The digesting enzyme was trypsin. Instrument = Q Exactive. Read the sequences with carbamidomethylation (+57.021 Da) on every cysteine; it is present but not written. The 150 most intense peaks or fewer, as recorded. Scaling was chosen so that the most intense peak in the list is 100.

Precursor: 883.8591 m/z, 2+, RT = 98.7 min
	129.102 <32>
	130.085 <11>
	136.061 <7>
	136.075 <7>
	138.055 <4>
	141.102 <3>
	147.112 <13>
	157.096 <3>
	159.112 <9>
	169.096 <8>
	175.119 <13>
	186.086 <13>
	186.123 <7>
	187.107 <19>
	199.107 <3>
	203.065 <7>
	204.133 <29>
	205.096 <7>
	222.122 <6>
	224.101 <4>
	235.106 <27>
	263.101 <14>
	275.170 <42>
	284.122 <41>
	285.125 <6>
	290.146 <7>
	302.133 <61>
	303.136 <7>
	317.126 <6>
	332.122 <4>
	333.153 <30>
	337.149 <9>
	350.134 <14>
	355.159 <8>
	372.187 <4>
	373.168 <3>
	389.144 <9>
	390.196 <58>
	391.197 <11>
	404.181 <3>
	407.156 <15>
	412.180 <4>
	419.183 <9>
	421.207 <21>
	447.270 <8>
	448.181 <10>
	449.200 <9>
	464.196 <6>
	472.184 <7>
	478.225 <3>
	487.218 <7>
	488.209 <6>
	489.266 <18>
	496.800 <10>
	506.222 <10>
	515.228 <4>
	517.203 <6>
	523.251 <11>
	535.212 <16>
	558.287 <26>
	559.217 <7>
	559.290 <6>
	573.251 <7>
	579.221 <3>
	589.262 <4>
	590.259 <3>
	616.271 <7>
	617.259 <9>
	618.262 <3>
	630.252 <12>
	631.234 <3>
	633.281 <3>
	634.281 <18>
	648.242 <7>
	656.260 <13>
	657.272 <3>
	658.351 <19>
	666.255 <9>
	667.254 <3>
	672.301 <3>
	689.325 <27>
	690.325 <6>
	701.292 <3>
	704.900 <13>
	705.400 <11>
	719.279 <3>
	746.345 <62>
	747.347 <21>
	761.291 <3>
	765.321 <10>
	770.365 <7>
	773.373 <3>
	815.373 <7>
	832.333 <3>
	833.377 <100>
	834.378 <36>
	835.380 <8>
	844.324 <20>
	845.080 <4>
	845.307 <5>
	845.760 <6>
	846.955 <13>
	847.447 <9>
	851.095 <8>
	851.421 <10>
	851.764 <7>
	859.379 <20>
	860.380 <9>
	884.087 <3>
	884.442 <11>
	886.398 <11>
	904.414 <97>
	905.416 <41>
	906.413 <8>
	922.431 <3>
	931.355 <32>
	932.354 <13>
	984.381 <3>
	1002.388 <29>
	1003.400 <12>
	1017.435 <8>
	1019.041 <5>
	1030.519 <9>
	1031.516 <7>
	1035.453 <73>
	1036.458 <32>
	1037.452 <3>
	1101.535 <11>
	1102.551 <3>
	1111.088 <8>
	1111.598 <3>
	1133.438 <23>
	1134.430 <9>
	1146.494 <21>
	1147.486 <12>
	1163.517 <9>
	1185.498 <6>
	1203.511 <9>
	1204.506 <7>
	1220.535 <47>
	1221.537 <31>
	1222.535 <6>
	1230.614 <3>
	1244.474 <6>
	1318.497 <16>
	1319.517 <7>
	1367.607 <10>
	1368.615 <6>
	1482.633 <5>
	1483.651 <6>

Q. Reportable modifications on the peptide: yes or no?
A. Yes, modified as follows: phosphorylation on S12.

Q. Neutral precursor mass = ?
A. 1765.704 Da, found by subtracting 1.00728 from the m/z and multiplying the difference by 2.

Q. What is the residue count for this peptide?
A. The peptide has 17 residues.

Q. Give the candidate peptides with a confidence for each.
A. VSDFGQMASGMS[+79.9663]VDAGK
Assignment confidence: 99%

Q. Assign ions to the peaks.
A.
y9-H3PO4	833.377
y10-H3PO4	904.414
y11-H3PO4	1035.453
y8-H3PO4	746.345
b3	302.133
y4	390.196
y13-H3PO4	1220.535
y3	275.170
b3-H2O	284.122
y10-H3PO4 iso1	905.416
y9-H3PO4 iso1	834.378
y11-H3PO4 iso1	1036.458
y9	931.355
y1-H2O	129.102
y13-H3PO4 iso1	1221.537
int(FGQ)	333.153
y2	204.133
y10	1002.388
int(DF-CO)	235.106
y7-H3PO4	689.325
y6-H3PO4	558.287
y11	1133.438
y8-H3PO4 iso1	747.347
a4	421.207
y8	844.324
b2	187.107
y5	489.266
b6	634.281
y13	1318.497
int(SDFG)	407.156
int(DF)	263.101
int(SDF)	350.134
int(GQ)	186.086
y6	656.260
y1	147.112
y9 iso1	932.354
y10 iso1	1003.400
y1-NH3	130.085
y4 iso1	391.197
int(DFGQ)	448.181
b7	765.321
b5	506.222
y14-H3PO4	1367.607
b6-NH3	617.259
a2	159.112
b4	449.200
y12-H3PO4	1163.517
b2-H2O	169.096
y9-H3PO4 iso2	835.380
y10-H3PO4 iso2	906.413
int(FG)	205.096
int(SD)	203.065
b6-H2O	616.271
y2-H2O	186.123
b3 iso1	303.136
b3-H2O iso1	285.125
b5-H2O	488.209
y13-H3PO4 iso2	1222.535
int(FGQM)	464.196
y14-H3PO4 iso1	1368.615
int(GQM)	317.126
y7-H3PO4 iso1	690.325
y6-H3PO4 iso1	559.290
y12-NH3	1244.474
y15-H3PO4	1482.633
int(SDF-H2O)	332.122
y4-H2O	372.187
b6-NH3 iso1	618.262
y10-H2O	984.381
y4-NH3	373.168
y11-H3PO4 iso2	1037.452
a5	478.225

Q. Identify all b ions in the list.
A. b2, b3, b4, b5, b6 and b7.